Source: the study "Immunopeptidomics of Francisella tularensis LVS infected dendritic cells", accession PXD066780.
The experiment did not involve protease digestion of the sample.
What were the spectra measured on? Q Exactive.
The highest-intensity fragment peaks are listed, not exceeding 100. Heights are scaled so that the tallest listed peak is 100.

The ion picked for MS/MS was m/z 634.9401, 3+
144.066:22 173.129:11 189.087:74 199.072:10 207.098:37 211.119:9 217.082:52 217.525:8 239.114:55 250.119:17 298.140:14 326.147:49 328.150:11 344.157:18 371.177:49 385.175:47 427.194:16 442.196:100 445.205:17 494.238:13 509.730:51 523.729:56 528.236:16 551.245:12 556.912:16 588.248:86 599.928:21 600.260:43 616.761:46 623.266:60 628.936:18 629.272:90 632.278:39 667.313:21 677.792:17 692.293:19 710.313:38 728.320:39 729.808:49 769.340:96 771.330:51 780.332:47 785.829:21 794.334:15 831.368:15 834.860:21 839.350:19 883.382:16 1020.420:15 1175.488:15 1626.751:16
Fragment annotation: 207.098 is y2; 344.157 is y3; 445.205 is y4; 728.320 is y7; 1020.420 is y9; 794.334 is y13++; 217.082 is b2; 632.278 is b5; 769.340 is b6; 385.175 is b6++; 883.382 is b7; 442.196 is b7++; 523.729 is b8++; 1175.488 is b9; 588.248 is b9++; 616.761 is b10++; 729.808 is b12++; 780.332 is b13++; 326.147 is y3-H2O; 427.194 is y4-H2O; 710.313 is y7-H2O; 839.350 is y8-H2O; 785.829 is y13-NH3++; 834.860 is y14-H2O++; 199.072 is b2-H2O; 298.140 is b3-H2O; 771.330 is b13-H2O++; 189.087 is a2; 628.936 is parent-H2O+++; 211.119 is TH-CO internal; 239.114 is TH internal; 328.150 is PET internal
Best match: DTVC(cam)RHNYEGPETHTS
Confidence: 99%
Modifications: carbamidomethylation on C4 | Theoretical neutral mass: 1901.7962 Da | Intensity explained: 70% | Bonds covered: 11 of 15 | Order not shown by the fragments: D1-T2, C4-R5, P11-E12, T15-S16